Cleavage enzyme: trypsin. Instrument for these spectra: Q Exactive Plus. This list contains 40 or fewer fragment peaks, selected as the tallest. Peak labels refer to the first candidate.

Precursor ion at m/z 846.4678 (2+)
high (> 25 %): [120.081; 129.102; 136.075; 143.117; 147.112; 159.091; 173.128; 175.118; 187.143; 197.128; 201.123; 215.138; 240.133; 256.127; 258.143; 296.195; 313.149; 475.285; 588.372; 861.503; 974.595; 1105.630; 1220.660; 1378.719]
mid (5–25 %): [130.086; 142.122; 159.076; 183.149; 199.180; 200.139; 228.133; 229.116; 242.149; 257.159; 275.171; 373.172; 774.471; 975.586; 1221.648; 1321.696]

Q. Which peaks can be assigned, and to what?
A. 129.102 y1-H2O, 130.086 y1-NH3, 147.112 y1, 159.076 internal-GT, 173.128 internal-TV-CO, 187.143 a2, 197.128 b2-H2O, 201.123 internal-TV, 215.138 b2, 242.149 internal-LQ, 257.159 y2-H2O, 258.143 y2-NH3, 275.171 y2, 296.195 b3-H2O, 373.172 internal-VGTD, 475.285 y4, 588.372 y5, 774.471 y7, 861.503 y8, 974.595 y9, 1105.630 y10, 1220.660 y11, 1321.696 y12, 1378.719 y13

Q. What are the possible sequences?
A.
* ITVGTDMISSVISLQK (prob. 99%)

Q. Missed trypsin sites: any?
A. None were missed.

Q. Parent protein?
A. Thioredoxin domain-containing protein (PHATRDRAFT_38534, B7G651), residues 29 to 44.

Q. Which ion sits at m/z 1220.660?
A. That peak, m/z 1220.660, is y11: the last 11 residues (DMISSVISLQK), charge 1+.